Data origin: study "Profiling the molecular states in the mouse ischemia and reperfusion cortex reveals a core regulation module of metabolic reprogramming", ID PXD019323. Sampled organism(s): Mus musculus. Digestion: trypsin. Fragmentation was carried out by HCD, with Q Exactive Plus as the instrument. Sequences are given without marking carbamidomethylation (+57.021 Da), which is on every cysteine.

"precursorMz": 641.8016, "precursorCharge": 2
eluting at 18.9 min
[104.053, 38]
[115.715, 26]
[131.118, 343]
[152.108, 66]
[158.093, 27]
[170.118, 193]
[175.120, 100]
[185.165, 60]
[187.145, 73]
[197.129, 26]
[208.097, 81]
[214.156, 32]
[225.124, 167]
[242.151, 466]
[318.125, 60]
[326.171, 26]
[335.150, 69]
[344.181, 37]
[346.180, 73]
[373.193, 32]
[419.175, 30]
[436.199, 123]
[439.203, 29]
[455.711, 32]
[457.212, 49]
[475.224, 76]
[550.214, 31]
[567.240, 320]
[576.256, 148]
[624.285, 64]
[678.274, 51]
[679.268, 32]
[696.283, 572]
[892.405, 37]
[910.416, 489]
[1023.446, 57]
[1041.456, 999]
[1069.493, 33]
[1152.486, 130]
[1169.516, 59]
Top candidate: LQMK[hydroxyisobutyryl]EMTCR
Posterior probability: 0.90
Next best: none
Share of listed intensity explained: 81% | Cleavages seen: 8 of 8 | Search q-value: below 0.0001 | From protein: Proteasome subunit alpha type-3 (Psma3, O70435) | Position in protein: 180-188 | Neutral mass: 1281.589 Da | Stretches of unproven order: none
Assigned peaks:
[104.053, 38] immonium M
[115.715, 26] none
[131.118, 343] none
[152.108, 66] none
[158.093, 27] y1-NH3
[170.118, 193] none
[175.120, 100] y1
[185.165, 60] none
[187.145, 73] none
[197.129, 26] none
[208.097, 81] none
[214.156, 32] a2
[225.124, 167] b2-NH3
[242.151, 466] b2
[318.125, 60] y2-NH3
[326.171, 26] int(K[hydroxyisobutyryl]E-H2O)
[335.150, 69] y2
[344.181, 37] int(K[hydroxyisobutyryl]E)
[346.180, 73] int(MK[hydroxyisobutyryl])
[373.193, 32] b3
[419.175, 30] y3-NH3
[436.199, 123] y3
[439.203, 29] none
[455.711, 32] y6^2+
[457.212, 49] int(MK[hydroxyisobutyryl]E-H2O)
[475.224, 76] int(MK[hydroxyisobutyryl]E)
[550.214, 31] y4-NH3
[567.240, 320] y4
[576.256, 148] y8-H2O^2+
[624.285, 64] none
[678.274, 51] y5-H2O
[679.268, 32] none
[696.283, 572] y5
[892.405, 37] y6-H2O
[910.416, 489] y6
[1023.446, 57] y7-H2O
[1041.456, 999] y7
[1069.493, 33] none
[1152.486, 130] y8-NH3
[1169.516, 59] y8